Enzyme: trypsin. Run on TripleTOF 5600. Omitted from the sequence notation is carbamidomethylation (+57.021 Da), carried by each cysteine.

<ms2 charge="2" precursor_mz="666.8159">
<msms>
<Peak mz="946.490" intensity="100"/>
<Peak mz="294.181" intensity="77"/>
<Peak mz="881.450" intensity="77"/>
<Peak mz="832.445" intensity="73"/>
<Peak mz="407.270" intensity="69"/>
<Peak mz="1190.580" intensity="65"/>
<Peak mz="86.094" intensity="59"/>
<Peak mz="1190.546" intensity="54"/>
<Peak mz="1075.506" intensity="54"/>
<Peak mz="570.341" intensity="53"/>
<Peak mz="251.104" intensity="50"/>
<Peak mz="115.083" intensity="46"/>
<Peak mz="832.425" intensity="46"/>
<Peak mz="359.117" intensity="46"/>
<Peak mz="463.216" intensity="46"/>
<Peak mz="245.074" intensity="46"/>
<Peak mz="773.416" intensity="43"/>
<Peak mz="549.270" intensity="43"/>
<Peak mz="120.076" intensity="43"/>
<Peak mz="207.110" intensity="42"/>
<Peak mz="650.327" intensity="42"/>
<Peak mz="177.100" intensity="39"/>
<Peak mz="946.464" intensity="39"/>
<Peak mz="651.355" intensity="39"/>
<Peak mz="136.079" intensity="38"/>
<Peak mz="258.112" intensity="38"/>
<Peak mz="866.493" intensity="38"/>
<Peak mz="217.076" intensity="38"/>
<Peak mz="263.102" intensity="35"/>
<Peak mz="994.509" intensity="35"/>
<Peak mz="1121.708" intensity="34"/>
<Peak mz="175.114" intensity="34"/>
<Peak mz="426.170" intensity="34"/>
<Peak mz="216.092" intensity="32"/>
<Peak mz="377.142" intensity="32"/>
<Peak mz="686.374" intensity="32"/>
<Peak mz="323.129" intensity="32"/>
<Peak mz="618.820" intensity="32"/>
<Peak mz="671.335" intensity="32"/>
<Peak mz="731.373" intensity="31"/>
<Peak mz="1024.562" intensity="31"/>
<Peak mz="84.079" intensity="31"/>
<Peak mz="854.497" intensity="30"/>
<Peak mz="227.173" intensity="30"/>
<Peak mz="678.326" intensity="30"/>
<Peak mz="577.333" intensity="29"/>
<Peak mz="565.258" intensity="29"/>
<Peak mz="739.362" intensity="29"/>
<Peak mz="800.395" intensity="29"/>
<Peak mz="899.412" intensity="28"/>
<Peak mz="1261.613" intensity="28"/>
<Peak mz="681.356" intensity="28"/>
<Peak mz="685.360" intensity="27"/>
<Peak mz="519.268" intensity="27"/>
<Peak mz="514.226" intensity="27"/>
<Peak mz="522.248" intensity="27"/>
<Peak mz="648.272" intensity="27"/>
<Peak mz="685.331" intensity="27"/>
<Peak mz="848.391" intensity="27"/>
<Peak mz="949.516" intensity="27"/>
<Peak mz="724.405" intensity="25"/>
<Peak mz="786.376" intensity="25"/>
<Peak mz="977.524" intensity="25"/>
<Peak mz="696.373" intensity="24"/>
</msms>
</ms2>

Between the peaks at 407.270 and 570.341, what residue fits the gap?
Measured gap 163.071 versus residue mass 163.063: a match to tyrosine (Y).

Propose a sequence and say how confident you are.
AADENFDYLFK, high, 99%

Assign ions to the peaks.
- 294.18: y2
- 407.27: y3
- 570.34: y4
- 685.36: y5
- 832.43: y6
- 946.46: y7
- 1075.51: y8
- 1190.55: y9
- 258.11: b3
- 648.27: b6
- 86.09: imm L/I
- 136.08: imm Y

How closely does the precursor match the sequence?
With a calculated m/z of 666.8090, the error comes to +10.4 ppm.